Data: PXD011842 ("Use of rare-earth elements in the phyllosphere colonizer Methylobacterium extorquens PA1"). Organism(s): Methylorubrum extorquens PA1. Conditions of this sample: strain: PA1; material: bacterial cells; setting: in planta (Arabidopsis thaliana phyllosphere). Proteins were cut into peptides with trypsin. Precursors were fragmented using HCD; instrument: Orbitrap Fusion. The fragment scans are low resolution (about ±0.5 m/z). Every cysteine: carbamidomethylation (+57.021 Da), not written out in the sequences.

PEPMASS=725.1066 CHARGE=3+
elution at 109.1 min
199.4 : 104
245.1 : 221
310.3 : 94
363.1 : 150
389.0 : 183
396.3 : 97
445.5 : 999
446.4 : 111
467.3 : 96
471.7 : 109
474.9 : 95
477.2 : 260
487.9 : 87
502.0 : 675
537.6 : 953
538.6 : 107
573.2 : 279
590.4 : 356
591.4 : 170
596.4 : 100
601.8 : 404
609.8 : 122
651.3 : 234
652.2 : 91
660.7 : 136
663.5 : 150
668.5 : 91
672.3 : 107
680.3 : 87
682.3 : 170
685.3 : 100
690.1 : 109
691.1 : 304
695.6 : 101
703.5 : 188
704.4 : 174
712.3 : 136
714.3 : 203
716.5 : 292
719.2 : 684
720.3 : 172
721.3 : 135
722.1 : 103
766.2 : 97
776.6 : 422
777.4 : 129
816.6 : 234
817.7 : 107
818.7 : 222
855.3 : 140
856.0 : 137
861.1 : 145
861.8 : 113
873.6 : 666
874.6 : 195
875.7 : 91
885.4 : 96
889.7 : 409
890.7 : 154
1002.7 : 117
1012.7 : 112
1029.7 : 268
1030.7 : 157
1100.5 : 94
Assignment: RNPVPVLLIAAGVGLLLNGMR
Estimated probability: 99%
Calculated monoisotopic mass: 2172.2929 Da
Error: +2.3 ppm
Intensity explained: 62%
From protein: DUF3618 domain-containing protein (BK022_06145, A0A1S1PBI9)
Location: 61-81
Annotated peaks:
  363.1 y3
  389.0 b7++
  445.5 b8++
  467.3 b4
  477.2 y4
  502.0 b9++
  537.6 b10++
  573.2 b11++
  590.4 y5
  591.4 y5 iso1
  601.8 b12++
  663.5 b6
  703.5 y6
  719.2 precursor-H2O+++
  776.6 b7
  777.4 b7 iso1
  816.6 y7
  817.7 y7 iso1
  873.6 y8
  874.6 y8 iso1
  889.7 b8
  890.7 b8 iso1
  1002.7 b9
  1012.7 y10-NH3
  1029.7 y10
  1030.7 y10 iso1